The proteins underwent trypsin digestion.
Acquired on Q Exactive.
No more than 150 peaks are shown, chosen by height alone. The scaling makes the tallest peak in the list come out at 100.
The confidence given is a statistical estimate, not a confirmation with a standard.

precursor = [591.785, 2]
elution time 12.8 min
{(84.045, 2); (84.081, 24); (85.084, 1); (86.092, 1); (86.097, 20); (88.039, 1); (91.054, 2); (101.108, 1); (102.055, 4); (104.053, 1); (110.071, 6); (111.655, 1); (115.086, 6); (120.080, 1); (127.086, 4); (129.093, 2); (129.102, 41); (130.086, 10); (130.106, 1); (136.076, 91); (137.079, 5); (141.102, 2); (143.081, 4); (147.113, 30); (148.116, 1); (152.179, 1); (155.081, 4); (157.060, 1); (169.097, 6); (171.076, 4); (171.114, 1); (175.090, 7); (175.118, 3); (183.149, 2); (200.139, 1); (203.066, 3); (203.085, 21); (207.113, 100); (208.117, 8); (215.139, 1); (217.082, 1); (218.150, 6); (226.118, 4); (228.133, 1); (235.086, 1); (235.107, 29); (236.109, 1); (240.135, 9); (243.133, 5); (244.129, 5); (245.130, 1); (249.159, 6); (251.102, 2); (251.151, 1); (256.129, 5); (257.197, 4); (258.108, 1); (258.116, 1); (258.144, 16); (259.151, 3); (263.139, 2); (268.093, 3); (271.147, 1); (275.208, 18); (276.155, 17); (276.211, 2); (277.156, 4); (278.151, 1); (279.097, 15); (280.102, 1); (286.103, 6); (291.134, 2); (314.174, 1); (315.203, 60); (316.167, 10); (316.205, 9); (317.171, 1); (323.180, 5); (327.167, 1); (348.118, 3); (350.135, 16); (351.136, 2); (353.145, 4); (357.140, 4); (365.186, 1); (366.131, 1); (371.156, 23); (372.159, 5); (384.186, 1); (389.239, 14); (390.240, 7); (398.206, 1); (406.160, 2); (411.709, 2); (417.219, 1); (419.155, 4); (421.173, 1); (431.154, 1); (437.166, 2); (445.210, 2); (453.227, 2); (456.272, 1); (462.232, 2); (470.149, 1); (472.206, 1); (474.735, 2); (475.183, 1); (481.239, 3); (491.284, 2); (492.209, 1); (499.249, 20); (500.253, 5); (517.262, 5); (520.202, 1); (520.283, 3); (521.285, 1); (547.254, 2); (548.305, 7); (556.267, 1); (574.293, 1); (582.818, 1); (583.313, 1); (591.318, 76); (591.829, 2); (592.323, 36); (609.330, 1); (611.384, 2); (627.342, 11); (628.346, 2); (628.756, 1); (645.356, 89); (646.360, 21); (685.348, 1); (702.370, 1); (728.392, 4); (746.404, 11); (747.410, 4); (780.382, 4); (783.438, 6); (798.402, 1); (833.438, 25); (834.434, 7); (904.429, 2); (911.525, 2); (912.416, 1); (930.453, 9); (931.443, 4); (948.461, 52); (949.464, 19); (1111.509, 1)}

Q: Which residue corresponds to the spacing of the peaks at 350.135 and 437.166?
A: They sit 87.031 apart, and that matches serine (S) (residue mass 87.032).

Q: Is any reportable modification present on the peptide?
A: The answer is no.

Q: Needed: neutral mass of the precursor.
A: With 1.00728 as the proton mass, (m/z − 1.00728) × 2 = 1181.555 Da.

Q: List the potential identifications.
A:
1) AYDSTPGTDKK	0.99

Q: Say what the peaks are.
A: y1 147.113 | y2 275.208 | y4 491.284 | y5 548.305 | y6 645.356 | y6++ 323.180 | y7 746.404 | y8 833.438 | y8++ 417.219 | y9 948.461 | y9++ 474.735 | y10++ 556.267 | b2 235.107 | b3 350.135 | b4 437.166 | y1-H2O 129.102 | y1-NH3 130.086 | y2-H2O 257.197 | y6-H2O 627.342 | y6-H2O++ 314.174 | y7-H2O 728.392 | y9-H2O 930.453 | y9-NH3 931.443 | b4-H2O 419.155 | b5-H2O 520.202 | a2 207.113 | PG-CO internal 127.086 | PG internal 155.081 | DS internal 203.066 | TD internal 217.082 | DK internal 244.129 | YD-CO internal 251.102 | TPG internal 256.129 | YD internal 279.097 | YDS-H2O internal 348.118 | YDS internal 366.131 | PGTD internal 371.156 | PGTDK internal 499.249 | K-NH3 immonium 84.081 | D immonium 88.039 | K immonium 101.108 | Y immonium 136.076 | K-NH3 immonium 13C 85.084 | y1-H2O 13C 130.106 | Y immonium 13C 137.079 | y1 13C 148.116 | a2 13C 208.117 | b2 13C 236.109 | DK internal 13C 245.130 | y2 13C 276.211 | YD internal 13C 280.102 | b3 13C 351.136 | PGTD internal 13C 372.159 | PGTDK internal 13C 500.253 | y6-H2O 13C 628.346 | y6 13C 646.360 | y7 13C 747.410 | y8 13C 834.434 | y9 13C 949.464

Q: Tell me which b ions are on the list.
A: b2, b3 and b4.